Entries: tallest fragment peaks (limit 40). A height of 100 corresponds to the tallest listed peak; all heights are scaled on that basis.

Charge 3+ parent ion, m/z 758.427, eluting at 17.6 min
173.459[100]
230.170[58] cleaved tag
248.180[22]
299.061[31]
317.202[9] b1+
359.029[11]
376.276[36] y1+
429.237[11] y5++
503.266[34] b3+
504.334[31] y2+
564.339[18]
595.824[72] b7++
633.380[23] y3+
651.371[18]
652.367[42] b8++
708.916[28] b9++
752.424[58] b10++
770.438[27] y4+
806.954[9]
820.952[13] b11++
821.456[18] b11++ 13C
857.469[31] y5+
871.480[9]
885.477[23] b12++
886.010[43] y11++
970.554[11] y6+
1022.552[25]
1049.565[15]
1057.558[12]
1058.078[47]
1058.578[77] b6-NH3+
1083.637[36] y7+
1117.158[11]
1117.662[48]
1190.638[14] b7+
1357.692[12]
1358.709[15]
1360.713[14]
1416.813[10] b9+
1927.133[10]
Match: (+229.16)-SADSK(+229.16)QDLLSHEQK(+229.16)
Conf.: 0.99
Molecular formula: C89[13C]12H168N23[15N]3O32
Theoretical neutral mass: 2272.2632 Da
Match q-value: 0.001
Organism: Homo sapiens
Neutral mass: 2272.259 Da
Cleavage: one end was not made by the enzyme
Order taken from the database: A2-D3, S4-D7

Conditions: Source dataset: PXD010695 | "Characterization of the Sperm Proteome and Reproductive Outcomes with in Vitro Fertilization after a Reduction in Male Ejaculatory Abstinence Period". Taxon: Homo sapiens. The study asks why semen from a short ejaculatory abstinence gives better sperm quality and IVF outcomes. Normal men gave a semen sample after 3–7 days of abstinence and a second one after 1–3 hours, and sperm proteomes and protein lysine modifications were compared between the two abstinence periods. The proteins had been digested by trypsin. Mass spectrometer Orbitrap Fusion, fragmentation HCD.